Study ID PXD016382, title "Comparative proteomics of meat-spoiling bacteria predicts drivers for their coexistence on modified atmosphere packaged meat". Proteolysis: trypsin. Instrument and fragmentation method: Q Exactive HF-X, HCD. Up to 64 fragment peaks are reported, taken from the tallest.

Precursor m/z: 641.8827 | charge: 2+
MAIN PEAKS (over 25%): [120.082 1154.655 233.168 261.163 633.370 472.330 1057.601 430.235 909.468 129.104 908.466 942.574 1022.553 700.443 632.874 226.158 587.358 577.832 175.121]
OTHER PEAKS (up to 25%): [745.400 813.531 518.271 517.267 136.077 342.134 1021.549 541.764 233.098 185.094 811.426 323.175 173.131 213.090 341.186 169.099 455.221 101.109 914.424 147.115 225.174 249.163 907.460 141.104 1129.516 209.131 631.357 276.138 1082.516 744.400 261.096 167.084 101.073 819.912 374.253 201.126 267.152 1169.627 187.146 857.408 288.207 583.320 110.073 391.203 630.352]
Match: KPDELIDLALR - firm, 99%
Modified residues: none
Chemical formula: C57H99N15O18
Explained intensity: 41%
Cleavages seen: 9 of 10
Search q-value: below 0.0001
Observed mass: 1281.751 Da
Marked peaks: y_10 1154.655 | precursor-17(2+) 633.370 | y_4 472.330 | y_9 1057.601 | y_8 942.574 | y_6 700.443 | precursor-18(2+) 632.874 | b_2 226.158 | y_5 587.358 | y_10(2+) 577.832 | y_1 175.121 | y_7 813.531 | int PDE 342.134 | b_7 811.426 | b_3-18 323.175 | b_3 341.186 | int PDEL 455.221 | a_1 101.109 | b_2-17 209.131 | y_2 288.207 | b_5 583.320
Further peaks fit a co-eluting peptide: LFIYNISPADK (2+), giving y_1 147.115 | b_2 261.163 | y_4 430.235 | y_5 517.267 | y_6 630.352 | y_7 744.400 | y_8 907.460